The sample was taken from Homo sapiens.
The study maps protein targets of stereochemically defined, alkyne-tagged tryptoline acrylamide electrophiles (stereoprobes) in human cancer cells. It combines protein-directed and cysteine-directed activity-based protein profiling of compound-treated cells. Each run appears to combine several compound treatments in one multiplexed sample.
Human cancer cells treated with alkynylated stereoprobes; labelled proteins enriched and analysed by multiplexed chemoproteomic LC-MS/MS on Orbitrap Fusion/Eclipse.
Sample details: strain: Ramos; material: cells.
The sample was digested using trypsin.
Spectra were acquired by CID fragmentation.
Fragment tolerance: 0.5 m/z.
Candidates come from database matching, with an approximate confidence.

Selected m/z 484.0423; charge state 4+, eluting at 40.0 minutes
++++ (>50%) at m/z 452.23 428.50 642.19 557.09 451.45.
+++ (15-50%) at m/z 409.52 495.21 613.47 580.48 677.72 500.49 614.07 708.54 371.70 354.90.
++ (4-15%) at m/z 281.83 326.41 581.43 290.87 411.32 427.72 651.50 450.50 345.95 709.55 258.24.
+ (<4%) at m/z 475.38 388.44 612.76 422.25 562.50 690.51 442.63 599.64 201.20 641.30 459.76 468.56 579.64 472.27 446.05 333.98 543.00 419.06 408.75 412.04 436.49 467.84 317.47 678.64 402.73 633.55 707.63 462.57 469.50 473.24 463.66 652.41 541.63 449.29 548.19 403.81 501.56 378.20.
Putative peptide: (tmtpro)-HAASTVQILGAEK(tmtpro)
P(correct): 0.99
Other candidates: none close
Calculated monoisotopic mass: 1932.1290 Da
Precursor error: +5.8 ppm
Intensity explained: 50%
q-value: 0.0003
Source protein: Nucleolar protein 58 (NOP58, Q9Y2X3)
Protein positions: 311-323
Organism: Homo sapiens
Observed mass: 1932.140 Da
What each peak is: {"451.45": "y1", "580.48": "y2", "290.87": "y2^2", "651.50": "y3", "326.41": "y3^2", "708.54": "y4", "354.90": "y4^2", "500.49": "b7^2", "557.09": "b8^2", "613.47": "b9^2", "642.19": "b10^2", "677.72": "b11^2", "562.50": "y2-18", "690.51": "y4-18", "652.41": "y3+i", "709.55": "y4+i"}